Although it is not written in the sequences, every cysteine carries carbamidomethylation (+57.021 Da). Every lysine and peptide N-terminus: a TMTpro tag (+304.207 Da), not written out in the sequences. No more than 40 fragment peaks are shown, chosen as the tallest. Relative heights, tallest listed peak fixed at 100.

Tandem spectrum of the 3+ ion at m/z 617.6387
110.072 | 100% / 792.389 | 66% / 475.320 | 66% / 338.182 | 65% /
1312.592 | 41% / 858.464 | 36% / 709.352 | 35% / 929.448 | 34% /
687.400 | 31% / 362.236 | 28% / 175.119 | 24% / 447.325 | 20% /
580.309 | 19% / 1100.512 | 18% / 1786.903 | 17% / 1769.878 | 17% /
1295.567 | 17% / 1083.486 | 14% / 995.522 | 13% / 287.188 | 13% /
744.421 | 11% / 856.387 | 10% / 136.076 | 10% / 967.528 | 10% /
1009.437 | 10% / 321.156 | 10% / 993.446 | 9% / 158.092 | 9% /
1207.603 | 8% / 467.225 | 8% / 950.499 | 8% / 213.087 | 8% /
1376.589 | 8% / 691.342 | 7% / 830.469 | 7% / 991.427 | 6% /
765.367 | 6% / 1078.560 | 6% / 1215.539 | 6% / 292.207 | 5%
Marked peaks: 110.072 = imm H, 136.076 = imm Y, 158.092 = y1-NH3, 175.119 = y1, 213.087 = PD internal, 321.156 = y2-NH3, 338.182 = y2, 362.236 = b1, 447.325 = a2, 467.225 = y3, 475.320 = b2, 580.309 = y4, 687.400 = b4, 691.342 = y5-H2O, 709.352 = y5, 744.421 = b5, 792.389 = y6-CH4SO, 830.469 = a6, 856.387 = y6, 858.464 = b6, 929.448 = y7-CH4SO, 967.528 = a7, 993.446 = y7, 995.522 = b7, 1078.560 = b8-CH4SO, 1100.512 = y9-CH4SO, 1207.603 = b9-CH4SO, 1215.539 = y10-CH4SO, 1312.592 = y11-CH4SO, 1376.589 = y11
Hits:
#1 GIPDGNHM[Oxidation]ELEYR 0.99
Mods: oxidation on M8 | Calculated mass: 1849.8953 Da | From protein: Protein ADP-ribosylarginine hydrolase-like (LOC103050993, A0A9F2QAA2) | Protein positions: 330-342 | Neutral mass: 1849.894 Da | Order not fixed by the main ion series: P3-D4

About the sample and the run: The sample analysed here came from Python bivittatus. Sample conditions: material: heart ventricle tissue; mixed: pooled feeding timepoints (TMT multiplex). Proteins were cut into peptides with trypsin. MS used: Q Exactive HF-X. Processing: isotope clusters collapsed and converted to charge 1; other peaks left as measured.